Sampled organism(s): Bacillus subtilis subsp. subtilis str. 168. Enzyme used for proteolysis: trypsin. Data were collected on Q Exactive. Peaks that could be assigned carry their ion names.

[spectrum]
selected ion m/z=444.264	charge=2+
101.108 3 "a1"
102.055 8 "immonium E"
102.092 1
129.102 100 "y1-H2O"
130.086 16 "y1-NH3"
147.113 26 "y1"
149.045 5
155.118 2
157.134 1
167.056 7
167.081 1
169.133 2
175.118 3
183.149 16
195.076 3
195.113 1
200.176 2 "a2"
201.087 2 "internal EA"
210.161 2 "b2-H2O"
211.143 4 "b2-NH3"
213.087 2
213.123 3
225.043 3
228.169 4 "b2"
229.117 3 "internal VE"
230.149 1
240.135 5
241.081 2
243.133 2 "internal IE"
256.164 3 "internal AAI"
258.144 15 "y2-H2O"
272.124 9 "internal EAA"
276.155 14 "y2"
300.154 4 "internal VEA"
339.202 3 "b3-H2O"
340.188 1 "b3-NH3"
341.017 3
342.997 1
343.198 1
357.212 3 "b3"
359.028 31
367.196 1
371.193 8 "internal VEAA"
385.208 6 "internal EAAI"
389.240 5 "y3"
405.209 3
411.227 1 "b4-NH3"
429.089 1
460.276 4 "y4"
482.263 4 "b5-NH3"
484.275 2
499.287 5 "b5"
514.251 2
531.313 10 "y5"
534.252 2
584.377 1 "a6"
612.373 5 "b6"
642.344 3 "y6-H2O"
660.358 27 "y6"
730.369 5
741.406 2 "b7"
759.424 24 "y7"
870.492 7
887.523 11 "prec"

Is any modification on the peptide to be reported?
Negative.

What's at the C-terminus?
K = lysine.

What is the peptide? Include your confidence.
KVEAAIEK
Estimated probability: 99%

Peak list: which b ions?
b2, b3, b5, b6 and b7.